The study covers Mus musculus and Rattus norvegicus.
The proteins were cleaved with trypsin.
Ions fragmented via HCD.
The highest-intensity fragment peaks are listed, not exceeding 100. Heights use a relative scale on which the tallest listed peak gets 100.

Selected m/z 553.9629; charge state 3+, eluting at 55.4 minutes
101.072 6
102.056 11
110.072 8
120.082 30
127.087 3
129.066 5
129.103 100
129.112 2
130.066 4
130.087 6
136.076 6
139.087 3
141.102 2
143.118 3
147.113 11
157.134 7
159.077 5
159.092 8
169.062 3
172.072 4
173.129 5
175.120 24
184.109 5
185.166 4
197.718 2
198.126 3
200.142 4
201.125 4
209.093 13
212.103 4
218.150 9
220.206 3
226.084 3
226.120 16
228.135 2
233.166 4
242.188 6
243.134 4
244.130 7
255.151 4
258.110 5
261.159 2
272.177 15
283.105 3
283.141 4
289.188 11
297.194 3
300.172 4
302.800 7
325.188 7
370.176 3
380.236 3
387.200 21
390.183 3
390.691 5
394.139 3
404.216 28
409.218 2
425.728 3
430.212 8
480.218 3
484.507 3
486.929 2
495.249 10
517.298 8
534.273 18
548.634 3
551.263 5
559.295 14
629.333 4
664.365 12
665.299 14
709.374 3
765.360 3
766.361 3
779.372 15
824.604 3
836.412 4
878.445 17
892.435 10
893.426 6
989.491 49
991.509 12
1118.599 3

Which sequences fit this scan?
DKWLKPGGLMFPDR - 99%

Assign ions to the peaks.
m/z 120.082: imm(F)
m/z 159.092: imm(W)
m/z 175.120: y(1)
m/z 212.103: int PGG
m/z 226.120: b(2)-H2O
m/z 228.135: int GGL
m/z 244.130: b(2)
m/z 325.188: int PGGL
m/z 370.176: y(3)-NH3
m/z 387.200: y(3)
m/z 430.212: b(3)
m/z 495.249: y(9)++
m/z 534.273: y(4)
m/z 559.295: y(10)++
m/z 892.435: y(8)
m/z 989.491: y(9)

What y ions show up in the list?
y1, y3, y4, y8, y9 and y10.

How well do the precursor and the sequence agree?
The calculated m/z equals 553.9607; accordingly, the error equals +4.0 ppm.

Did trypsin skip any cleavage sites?
1, located after K2.